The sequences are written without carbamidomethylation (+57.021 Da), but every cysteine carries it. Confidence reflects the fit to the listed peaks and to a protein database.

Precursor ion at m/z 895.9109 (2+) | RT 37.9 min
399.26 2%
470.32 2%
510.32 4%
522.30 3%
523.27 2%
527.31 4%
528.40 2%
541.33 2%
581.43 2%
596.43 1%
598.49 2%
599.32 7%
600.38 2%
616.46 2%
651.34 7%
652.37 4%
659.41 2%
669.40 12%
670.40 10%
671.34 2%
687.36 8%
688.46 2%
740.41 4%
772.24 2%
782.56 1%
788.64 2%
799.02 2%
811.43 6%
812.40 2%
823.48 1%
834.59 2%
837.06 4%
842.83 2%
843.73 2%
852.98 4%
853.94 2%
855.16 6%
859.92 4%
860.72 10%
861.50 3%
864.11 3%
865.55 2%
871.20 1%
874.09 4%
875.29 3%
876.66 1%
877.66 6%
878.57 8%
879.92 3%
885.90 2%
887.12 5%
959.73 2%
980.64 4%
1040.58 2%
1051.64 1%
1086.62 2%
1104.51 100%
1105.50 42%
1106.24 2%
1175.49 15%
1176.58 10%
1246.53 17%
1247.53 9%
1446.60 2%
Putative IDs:
1) QSESIAAPPVASEDM[Oxidation]DK: 90%
Elemental formula: C73H119N19O31S; Calculated monoisotopic mass: 1789.8040 Da; Bonds covered: 6 of 16; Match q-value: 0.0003; Organism: Mus musculus; Neutral mass: 1789.807 Da; Residues whose order the peaks leave open: Q1-S2, E3-I5, P8-V10, S12-K17
Labelled peaks: [(527.31, "b5-H2O"), (598.49, "b6-H2O"), (599.32, "b6-NH3"), (600.38, "b6-NH3 M+1"), (669.40, "b7-H2O"), (687.36, "b7"), (688.46, "b7 M+1"), (740.41, "y6"), (788.64, "y15^2"), (811.43, "y7"), (812.40, "y7 M+1"), (887.12, "parent-H2O^2"), (980.64, "b10"), (1104.51, "y10"), (1105.50, "y10 M+1"), (1175.49, "y11"), (1176.58, "y11 M+1"), (1246.53, "y12"), (1247.53, "y12 M+1")]

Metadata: In terms of species, the sample is from Mus musculus. Sample conditions: run type: fraction series; material: brain; extract: whole proteome, in-gel tryptic digest; fraction: 1. For digestion, trypsin was used. Instrument: LTQ Orbitrap, CID. Fragment masses are of low resolution, good to about 0.5 m/z.